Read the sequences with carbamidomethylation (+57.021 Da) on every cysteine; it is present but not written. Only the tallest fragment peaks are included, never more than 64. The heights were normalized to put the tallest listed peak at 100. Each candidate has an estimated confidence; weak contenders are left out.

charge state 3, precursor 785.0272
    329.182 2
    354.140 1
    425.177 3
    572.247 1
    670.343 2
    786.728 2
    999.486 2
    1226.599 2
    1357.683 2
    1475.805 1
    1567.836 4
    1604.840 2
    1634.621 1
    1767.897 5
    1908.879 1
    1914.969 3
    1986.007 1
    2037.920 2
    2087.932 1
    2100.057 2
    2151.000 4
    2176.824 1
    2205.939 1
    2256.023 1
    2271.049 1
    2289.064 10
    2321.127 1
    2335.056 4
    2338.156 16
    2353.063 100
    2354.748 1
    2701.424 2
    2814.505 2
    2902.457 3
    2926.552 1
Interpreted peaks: 1634.621 b13 | 1908.879 y15 | 2037.920 y16 | 2151.000 y17 | 2353.063 precursor
Proposed peptides: {"SDLEMQYETLQEELM[+15.9949]ALKK and a calcium ion in place of two protons (+37.947 Da), position not fixed by the fragments": 0.30, "SDLEM[+15.9949]QYETLQEELMALKK + a calcium ion in place of two protons (+37.947 Da) (site open)": 0.10, "another sequence or form": 0.60}
Positional isomers that this scan does not fully resolve.

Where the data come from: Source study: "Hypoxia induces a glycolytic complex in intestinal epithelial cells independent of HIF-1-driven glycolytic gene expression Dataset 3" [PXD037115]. Source organism: Homo sapiens. Sample details: strain: Caco-2; material: cells. enzyme=trypsin. The instrument was Q Exactive. Processing: isotope clusters collapsed and converted to charge 1; other peaks left as measured.